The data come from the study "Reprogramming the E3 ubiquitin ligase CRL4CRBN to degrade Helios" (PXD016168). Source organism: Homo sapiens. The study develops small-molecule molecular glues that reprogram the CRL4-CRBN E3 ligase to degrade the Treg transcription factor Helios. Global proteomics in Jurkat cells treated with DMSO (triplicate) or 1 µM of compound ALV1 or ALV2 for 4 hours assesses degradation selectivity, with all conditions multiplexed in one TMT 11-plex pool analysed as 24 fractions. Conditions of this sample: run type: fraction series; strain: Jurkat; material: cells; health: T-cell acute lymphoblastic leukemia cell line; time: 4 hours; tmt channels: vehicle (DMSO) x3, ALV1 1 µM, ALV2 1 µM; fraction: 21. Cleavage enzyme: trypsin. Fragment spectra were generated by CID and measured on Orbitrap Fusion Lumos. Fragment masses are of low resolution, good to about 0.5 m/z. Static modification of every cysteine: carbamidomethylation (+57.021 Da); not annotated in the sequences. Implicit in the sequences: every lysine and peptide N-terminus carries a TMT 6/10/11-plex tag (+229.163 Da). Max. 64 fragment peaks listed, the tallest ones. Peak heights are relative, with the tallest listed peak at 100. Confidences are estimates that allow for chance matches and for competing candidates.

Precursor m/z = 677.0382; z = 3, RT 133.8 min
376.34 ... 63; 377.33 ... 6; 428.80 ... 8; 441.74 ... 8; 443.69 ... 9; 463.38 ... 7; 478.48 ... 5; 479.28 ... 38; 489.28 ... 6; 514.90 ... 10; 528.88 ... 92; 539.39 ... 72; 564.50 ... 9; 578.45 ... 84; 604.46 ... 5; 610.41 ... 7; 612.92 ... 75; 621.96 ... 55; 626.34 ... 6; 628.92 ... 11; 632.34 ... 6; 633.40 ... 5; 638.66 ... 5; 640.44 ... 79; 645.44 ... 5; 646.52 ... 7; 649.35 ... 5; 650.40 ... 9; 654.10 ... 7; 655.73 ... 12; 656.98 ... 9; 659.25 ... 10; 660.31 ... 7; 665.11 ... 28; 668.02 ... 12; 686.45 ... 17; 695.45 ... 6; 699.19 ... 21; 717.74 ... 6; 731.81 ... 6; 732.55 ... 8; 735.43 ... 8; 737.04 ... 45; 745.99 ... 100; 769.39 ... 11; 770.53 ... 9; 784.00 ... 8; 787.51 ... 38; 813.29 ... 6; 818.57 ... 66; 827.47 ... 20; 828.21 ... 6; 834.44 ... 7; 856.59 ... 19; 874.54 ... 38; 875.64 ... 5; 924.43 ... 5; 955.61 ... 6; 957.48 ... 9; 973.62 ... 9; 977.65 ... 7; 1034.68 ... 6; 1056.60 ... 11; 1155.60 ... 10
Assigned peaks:
b11 2+ 745.99
b7 2+ 528.88
b8 2+ 578.45
y3 640.44
b9-H2O 2+ 612.92
y2 539.39
b12-H2O 2+ 818.57
y1 376.34
b9 2+ 621.96
b11-H2O 2+ 737.04
y5 874.54
b6 2+ 479.28
y4 787.51
b12 2+ 827.47
y5-H2O 856.59
b10-H2O 2+ 686.45
b7 1056.60
b8 1155.60
b6 957.48
y6 973.62
b5 2+ 443.69
y9 2+ 654.10
b3 626.34
y1 13C 377.33
y6-H2O 955.61
y5 13C 875.64
Top hit: HVCPYAVVSFTYK
Posterior probability: 0.99
Modifications: only the fixed ones; Backbone bonds with an ion: 10 of 12; Protein: Protein TASOR (TASOR, Q9UK61); Residues: 316-328